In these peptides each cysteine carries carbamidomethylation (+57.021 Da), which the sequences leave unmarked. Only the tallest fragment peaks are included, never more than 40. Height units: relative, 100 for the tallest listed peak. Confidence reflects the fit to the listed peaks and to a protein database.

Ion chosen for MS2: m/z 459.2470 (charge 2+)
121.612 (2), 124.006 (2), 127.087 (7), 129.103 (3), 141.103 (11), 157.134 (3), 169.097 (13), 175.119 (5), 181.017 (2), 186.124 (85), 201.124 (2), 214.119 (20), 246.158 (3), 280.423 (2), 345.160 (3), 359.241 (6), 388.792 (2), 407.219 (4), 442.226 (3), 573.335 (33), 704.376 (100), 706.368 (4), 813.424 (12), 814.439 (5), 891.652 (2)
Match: NVMDVIAR
Conf.: firm
Competing matches: -
Modified residues: none | Monoisotopic mass: 916.4800 Da | Explained intensity: 76% | Cleavages seen: 5 of 7 | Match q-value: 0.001 | Organism: Homo sapiens | Measured neutral mass: 916.479 Da | Peptide ends: one end was not made by the enzyme | Order not fixed by the main ion series: N1-V2, D4-V5
Labelled peaks:
175.119	y1
186.124	a2
214.119	b2
246.158	y2
345.160	b3
359.241	y3
573.335	y5
704.376	y6

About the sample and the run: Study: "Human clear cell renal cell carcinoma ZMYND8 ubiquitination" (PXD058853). Organism: Homo sapiens. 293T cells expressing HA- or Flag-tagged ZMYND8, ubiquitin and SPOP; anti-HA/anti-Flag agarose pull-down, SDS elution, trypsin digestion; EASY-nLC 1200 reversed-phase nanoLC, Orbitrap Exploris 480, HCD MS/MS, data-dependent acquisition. Experimental condition: strain: HEK293T; material: cell lysate immunoprecipitate; genotype: overexpression of tagged ZMYND8, ubiquitin and SPOP. Digestion enzyme: trypsin. Charge deconvolution was applied to those fragments whose charge was readable.